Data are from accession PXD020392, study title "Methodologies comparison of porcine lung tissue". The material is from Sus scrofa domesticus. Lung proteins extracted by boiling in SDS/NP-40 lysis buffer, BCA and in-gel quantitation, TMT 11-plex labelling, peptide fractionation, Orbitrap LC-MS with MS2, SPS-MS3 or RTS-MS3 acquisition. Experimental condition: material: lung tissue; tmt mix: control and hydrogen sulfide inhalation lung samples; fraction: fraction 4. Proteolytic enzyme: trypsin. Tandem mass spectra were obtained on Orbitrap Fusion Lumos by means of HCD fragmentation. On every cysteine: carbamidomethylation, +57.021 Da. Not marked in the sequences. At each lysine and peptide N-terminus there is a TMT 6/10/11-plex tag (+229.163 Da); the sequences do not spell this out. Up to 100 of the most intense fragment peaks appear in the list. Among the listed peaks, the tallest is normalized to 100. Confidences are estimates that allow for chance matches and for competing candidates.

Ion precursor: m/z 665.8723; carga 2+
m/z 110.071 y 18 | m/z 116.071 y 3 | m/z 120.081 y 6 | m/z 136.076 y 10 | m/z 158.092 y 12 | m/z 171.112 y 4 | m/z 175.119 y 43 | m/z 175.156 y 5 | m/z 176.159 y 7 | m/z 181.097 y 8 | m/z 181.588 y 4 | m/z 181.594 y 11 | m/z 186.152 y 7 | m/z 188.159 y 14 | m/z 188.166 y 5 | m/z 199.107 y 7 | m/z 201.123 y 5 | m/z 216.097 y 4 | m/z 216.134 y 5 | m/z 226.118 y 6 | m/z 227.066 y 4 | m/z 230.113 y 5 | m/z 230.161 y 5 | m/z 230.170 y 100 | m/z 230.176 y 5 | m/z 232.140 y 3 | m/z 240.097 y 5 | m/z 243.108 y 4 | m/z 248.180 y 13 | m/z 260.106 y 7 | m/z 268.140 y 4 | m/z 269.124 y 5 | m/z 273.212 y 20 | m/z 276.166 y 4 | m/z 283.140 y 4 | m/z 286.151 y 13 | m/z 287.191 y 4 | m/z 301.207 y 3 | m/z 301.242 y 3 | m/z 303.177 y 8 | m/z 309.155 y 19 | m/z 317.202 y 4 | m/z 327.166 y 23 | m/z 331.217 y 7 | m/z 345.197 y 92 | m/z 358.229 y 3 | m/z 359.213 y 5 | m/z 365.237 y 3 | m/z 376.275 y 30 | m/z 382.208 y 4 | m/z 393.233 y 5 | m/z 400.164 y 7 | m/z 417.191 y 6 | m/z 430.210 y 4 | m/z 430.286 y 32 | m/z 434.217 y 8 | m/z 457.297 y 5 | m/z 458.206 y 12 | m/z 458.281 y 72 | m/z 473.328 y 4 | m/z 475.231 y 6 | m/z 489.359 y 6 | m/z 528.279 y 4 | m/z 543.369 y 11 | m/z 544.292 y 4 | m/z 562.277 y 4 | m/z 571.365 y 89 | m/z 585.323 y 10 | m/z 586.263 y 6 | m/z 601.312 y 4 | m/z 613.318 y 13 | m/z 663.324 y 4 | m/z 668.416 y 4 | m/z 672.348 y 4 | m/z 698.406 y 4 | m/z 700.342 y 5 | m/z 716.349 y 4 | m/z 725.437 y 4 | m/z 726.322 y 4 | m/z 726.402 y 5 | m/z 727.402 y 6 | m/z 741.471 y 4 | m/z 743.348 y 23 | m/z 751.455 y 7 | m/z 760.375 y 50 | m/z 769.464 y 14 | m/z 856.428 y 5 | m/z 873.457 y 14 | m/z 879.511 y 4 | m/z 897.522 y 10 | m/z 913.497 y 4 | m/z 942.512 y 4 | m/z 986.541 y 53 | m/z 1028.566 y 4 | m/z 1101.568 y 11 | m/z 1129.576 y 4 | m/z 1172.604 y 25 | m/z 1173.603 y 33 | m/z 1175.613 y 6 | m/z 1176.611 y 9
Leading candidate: DIIPTQMQR, probability 99%
Precursor error: +1.7 ppm; Matched intensity: 63%; Backbone bonds with an ion: 8 of 8; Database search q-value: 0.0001; Neutral mass: 1329.730 Da; Order taken from the database: none
Marked peaks: 230.17 -> intact tag, 345.20 -> b1, 571.37 -> b3, 458.28 -> b2, 986.54 -> y8, 760.38 -> y6, 175.12 -> y1, 430.29 -> a2, 327.17 -> internal PTQ, 743.35 -> y6-17, 309.16 -> internal PTQ-18, 873.46 -> y7, 769.46 -> b5, 286.15 -> y2-17, 458.21 -> internal PTQM, 158.09 -> y1-17, 543.37 -> a3, 897.52 -> b6, 303.18 -> y2, 434.22 -> y3, 181.10 -> internal PT-18, 260.11 -> internal QM, 751.46 -> b5-18, 199.11 -> internal PT, 417.19 -> y3-17, 586.26 -> internal PTQMQ, 856.43 -> y7-17, 230.11 -> internal TQ, 562.28 -> y4, 668.42 -> b4, 171.11 -> internal PT-28, 741.47 -> a5, 879.51 -> b6-18, 317.20 -> a1, 1028.57 -> b7, 663.32 -> y5